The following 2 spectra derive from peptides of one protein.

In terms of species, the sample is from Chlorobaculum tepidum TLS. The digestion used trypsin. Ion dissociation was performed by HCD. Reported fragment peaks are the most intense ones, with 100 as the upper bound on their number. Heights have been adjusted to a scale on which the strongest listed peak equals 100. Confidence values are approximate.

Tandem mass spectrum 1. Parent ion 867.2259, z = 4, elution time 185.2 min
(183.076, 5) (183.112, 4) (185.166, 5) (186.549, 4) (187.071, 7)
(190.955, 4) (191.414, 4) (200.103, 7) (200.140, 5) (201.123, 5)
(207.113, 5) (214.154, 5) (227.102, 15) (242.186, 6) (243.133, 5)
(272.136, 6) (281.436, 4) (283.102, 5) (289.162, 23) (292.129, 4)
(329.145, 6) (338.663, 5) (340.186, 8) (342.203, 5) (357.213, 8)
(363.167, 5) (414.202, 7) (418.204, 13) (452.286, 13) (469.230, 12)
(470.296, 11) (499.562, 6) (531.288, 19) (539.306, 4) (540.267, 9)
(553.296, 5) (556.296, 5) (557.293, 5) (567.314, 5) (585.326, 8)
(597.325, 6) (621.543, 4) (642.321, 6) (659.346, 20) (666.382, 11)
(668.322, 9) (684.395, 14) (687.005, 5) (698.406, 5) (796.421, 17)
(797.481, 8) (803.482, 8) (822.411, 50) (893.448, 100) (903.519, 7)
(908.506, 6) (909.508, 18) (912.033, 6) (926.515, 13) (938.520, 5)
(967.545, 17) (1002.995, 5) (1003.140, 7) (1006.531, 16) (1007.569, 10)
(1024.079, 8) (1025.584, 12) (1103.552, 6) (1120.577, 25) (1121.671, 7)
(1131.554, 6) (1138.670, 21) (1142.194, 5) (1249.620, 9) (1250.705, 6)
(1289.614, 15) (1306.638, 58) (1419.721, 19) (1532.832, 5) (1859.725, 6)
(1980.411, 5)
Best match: EVKIDVIEVIKPEIEAQLIGENIAYQLENR (confidence 99%)
Peak identities:
187.07 internal GE
200.10 internal AQ
201.12 a2
227.10 internal PE
242.19 internal KI
243.13 internal IE
272.14 y2-NH3
289.16 y2
292.13 internal YQ
329.15 internal EAQ
340.19 b3-NH3
342.20 internal VIE
357.21 b3
363.17 internal AYQ
414.20 internal IGEN
418.20 y3
452.29 b4-H2O
469.23 internal PEIE
470.30 b4
531.29 y4
540.27 internal PEIEA
567.31 b5-H2O
585.33 b5
642.32 y5-NH3
659.35 y5
666.38 b6-H2O
668.32 internal PEIEAQ
684.40 b6
797.48 b7
803.48 b14++
822.41 y6
893.45 y7
903.52 b16++
908.51 b8-H2O
926.52 b8
967.55 b17++
1006.53 y8
1007.57 b9-H2O
1024.08 b18++
1025.58 b9
1103.55 y9-NH3
1120.58 y9
1138.67 b10
1249.62 y10
1289.61 y11-NH3
1306.64 y11
1419.72 y12

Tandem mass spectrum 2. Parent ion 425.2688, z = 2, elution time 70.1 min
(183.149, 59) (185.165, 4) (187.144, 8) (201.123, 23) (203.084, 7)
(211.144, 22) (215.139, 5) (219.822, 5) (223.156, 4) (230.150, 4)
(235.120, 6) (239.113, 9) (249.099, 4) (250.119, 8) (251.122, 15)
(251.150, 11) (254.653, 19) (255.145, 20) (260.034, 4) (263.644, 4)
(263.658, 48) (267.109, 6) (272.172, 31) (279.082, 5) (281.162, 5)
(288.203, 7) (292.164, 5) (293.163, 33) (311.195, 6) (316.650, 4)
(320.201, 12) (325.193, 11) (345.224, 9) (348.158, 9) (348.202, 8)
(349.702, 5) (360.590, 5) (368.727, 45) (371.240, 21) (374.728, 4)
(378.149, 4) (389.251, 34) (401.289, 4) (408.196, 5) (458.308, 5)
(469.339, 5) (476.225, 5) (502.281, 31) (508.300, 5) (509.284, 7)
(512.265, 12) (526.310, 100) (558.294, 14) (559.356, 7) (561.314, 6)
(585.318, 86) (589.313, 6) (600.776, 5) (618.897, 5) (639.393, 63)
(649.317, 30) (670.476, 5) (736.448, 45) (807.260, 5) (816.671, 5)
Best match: IPLHTLR (confidence 99%)
Peak identities:
183.15 a2
187.14 internal TL-CO
211.14 b2
215.14 internal TL
223.16 internal LH-CO
239.11 internal HT
251.15 internal LH
254.65 y4-H2O++
255.15 y4-NH3++
263.66 y4++
288.20 y2
311.20 y5-H2O++
320.20 y5++
348.20 internal PLH
368.73 y6++
371.24 y3-H2O
389.25 y3
508.30 y4-H2O
509.28 y4-NH3
526.31 y4
639.39 y5
736.45 y6

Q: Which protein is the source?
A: Small ribosomal subunit protein uS3 (rpsC, Q8KAH8).

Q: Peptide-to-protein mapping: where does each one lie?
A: EVKIDVIEVIKPEIEAQLIGENIAYQLENR (100-129), IPLHTLR (175-181).

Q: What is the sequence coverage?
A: The protein has 253 residues and they cover 37 of them (15%).